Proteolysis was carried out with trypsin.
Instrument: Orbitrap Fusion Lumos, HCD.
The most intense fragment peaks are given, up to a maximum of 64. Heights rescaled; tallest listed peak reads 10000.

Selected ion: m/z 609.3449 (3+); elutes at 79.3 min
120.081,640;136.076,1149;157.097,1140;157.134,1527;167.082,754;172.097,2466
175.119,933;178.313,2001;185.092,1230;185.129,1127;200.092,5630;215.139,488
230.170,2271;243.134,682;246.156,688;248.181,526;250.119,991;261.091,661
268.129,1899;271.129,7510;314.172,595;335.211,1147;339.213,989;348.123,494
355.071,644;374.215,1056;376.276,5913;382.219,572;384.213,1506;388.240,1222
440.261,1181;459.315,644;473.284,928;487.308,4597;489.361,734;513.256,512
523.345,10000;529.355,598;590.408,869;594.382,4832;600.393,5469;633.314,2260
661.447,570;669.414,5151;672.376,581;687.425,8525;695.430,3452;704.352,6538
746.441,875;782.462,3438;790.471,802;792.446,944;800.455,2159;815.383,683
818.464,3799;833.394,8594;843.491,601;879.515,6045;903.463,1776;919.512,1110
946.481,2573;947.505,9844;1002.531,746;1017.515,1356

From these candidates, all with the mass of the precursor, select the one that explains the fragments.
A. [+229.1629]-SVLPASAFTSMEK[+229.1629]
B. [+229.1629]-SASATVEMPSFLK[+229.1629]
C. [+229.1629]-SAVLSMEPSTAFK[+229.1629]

C, that is, [+229.1629]-SAVLSMEPSTAFK[+229.1629]. Matched b and y ion counts: 2 for A, 3 for B and 13 for C.

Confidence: 99%
Fragment assignments: y2 523.345, b7 947.505, b5 687.425, y6 879.515, y1 376.276, b4 600.393, b5-H2O 669.414, y3 594.382, b3 487.308, b6 818.464, y4 695.430, y5 782.462, tag ion 230.170, b6-H2O 800.455, PS internal 185.092, b2 388.240, y6^2 440.261, PS-CO internal 157.097, a7 919.512, y4-H2O^2 339.213, a6 790.471, PS-H2O internal 167.082, ME internal 261.091, a3 459.315, Imm-F 120.081, SME internal 348.123